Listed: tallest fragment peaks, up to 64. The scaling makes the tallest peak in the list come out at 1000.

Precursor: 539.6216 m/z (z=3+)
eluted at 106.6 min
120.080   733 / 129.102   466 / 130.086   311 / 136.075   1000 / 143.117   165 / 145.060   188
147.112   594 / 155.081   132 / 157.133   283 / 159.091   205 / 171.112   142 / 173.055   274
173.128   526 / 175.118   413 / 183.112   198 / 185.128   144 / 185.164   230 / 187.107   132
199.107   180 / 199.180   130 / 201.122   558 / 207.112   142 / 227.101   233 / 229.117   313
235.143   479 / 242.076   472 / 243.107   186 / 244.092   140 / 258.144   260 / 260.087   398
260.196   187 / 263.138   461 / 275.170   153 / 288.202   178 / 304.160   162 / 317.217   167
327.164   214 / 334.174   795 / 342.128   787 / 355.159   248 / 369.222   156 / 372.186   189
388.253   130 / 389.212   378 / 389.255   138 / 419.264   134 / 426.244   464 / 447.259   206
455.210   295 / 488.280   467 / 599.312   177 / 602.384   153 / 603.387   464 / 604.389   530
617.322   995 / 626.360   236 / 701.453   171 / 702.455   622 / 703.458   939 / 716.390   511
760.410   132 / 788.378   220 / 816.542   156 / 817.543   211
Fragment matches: 147.112 (y1 +K), 275.170 (y2 +Q), 389.212 (y3 +N), 488.280 (y4 +V), 617.322 (y5 +E), 716.390 (y6 +V), 263.138 (b2 +VY), 334.174 (b3 +A), 447.259 (b4 +L), 788.378 (b7 +PED), 129.102 (y1-H2O), 130.086 (y1-NH3), 258.144 (y2-NH3), 372.186 (y3-NH3), 599.312 (y5-H2O), 235.143 (a2), 419.264 (a4), 342.128 (int(PED)), 455.210 (int(LPED)), 136.075 (imm. Y)
Match: VYALPEDLVEVNQK
Assignment confidence: confident
Modified residues: none | Precursor mass error: -1.7 ppm | Intensity explained: 42% | Residues the ladder does not order: V1-Y2, P5-D7

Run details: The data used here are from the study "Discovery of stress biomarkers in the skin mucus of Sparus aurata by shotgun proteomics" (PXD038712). Origin (species): Sparus aurata. Conditions of this sample: material: skin mucus; treatment: hypoxia. For digestion, trypsin was used. The spectra were recorded on Q Exactive.